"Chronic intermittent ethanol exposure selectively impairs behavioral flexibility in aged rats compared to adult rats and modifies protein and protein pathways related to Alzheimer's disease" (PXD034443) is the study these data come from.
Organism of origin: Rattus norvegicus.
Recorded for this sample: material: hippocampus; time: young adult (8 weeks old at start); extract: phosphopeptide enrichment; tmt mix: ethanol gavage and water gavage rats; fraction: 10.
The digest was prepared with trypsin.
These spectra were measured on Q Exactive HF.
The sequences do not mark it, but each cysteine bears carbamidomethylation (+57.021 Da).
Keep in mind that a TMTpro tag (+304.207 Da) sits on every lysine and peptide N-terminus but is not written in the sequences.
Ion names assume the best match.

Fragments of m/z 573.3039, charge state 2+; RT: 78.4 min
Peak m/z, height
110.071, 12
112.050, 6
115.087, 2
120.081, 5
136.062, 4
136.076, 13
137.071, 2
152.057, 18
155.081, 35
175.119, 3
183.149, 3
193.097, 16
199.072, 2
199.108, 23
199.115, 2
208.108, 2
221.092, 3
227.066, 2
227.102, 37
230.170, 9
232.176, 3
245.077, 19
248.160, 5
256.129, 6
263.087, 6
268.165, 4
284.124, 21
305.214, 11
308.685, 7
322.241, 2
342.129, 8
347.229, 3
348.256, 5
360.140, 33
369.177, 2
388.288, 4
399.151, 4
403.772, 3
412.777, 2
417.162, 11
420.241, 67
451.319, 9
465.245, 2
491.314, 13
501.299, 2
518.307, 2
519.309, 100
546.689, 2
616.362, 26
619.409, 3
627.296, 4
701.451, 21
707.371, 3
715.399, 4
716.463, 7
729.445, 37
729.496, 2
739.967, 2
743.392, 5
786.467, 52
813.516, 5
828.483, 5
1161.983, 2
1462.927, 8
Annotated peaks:
y2 +ED 263.087
y3 +P 360.140
y4 +G 417.162
y6 +PL 627.296
b1 +D 420.241
b2 +V 519.309
b3 +P 616.362
b4 +L 729.445
b5 +G 786.467
y2-18 245.077
y3-18 342.129
y4-18 399.151
b2-18 501.299
a2 491.314
a4 701.451
int GP 155.081
int PE-28 199.108
int PE 227.102
int PLG 268.165
int GPE 284.124
intact tag 305.214
ID: DVPLGPED (0.99)
Monoisotopic mass: 1144.5937 Da | Matched intensity: 72% | Bonds covered: 6 of 7 | From protein: Neurofascin (Nfasc, P97685) | Residues: 1146-1153 | Peptide ends: one end was not made by the enzyme | Stretches of unproven order: E7-D8